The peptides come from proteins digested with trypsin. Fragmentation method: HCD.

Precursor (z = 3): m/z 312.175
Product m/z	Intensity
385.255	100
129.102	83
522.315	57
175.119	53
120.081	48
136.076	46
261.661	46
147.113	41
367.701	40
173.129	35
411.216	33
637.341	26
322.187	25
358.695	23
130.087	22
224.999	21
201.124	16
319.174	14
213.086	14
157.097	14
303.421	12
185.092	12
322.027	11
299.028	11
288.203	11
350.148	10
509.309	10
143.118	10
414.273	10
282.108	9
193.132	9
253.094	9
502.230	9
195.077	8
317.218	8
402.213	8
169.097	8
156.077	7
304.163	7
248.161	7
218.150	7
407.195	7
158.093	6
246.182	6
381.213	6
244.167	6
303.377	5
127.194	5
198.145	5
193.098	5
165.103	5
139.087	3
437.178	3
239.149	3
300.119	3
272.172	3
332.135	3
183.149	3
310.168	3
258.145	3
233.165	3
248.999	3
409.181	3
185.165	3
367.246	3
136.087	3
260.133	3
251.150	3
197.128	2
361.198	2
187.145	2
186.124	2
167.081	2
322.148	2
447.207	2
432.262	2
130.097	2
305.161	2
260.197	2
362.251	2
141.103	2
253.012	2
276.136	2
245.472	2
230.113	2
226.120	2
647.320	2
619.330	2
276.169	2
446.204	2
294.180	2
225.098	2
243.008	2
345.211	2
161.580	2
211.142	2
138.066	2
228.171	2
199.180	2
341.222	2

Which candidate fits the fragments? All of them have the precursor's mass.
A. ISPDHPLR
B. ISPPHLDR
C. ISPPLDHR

The answer is ISPDHPLR, option A.

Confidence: 0.99
Matched peaks: 175.12 = y1, 288.20 = y2, 385.26 = y3, 193.13 = y3++, 522.32 = y4, 261.66 = y4++, 637.34 = y5, 319.17 = y5++, 367.70 = y6++, 245.47 = y6+++, 411.22 = y7++, 201.12 = b2, 647.32 = b6, 158.09 = y1-NH3, 367.25 = y3-H2O, 619.33 = y5-H2O, 310.17 = y5-H2O++, 358.70 = y6-H2O++, 402.21 = y7-H2O++, 173.13 = a2, 157.10 = internal-SP-CO, 167.08 = internal-SP-H2O, 183.15 = internal-PL-CO, 185.09 = internal-SP, 211.14 = internal-PL, 213.09 = internal-PD, 225.10 = internal-DH-CO, 253.09 = internal-DH, 282.11 = internal-SPD-H2O, 300.12 = internal-SPD, 350.15 = internal-PDH, 437.18 = internal-SPDH